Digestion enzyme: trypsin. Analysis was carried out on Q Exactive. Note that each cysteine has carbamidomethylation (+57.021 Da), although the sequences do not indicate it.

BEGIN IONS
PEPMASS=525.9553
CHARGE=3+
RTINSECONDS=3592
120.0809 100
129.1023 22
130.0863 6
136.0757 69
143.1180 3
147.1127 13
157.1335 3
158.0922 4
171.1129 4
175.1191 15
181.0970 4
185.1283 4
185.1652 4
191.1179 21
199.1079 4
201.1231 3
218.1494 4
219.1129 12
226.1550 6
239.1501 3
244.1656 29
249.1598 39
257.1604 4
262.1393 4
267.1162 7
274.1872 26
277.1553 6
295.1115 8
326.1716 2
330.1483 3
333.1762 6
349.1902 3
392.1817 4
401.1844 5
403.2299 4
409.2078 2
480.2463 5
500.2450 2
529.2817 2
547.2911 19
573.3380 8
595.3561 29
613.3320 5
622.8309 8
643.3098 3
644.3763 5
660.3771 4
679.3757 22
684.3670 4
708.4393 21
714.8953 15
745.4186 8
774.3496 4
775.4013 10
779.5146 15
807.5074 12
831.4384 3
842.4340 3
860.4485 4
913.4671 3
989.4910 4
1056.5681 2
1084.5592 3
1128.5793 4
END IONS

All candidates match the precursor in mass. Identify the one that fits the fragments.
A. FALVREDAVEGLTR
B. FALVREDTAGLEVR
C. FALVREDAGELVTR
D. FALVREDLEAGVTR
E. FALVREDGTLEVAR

Result: B, FALVREDTAGLEVR.

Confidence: very high, 99%
Peaks accounted for:
m/z 120.0809: Imm-F
m/z 274.1872: y2
m/z 679.3757: y12++
m/z 191.1179: a2
m/z 714.8953: y13++
m/z 175.1191: y1
m/z 219.1129: b2
m/z 573.3380: y5
m/z 622.8309: y11++
m/z 745.4186: y7
m/z 644.3763: y6
m/z 158.0922: y1-NH3
m/z 403.2299: y3
m/z 989.4910: y9
m/z 860.4485: y8
m/z 257.1604: y2-NH3
m/z 842.4340: y8-H2O
m/z 831.4384: b7
m/z 500.2450: internal VRED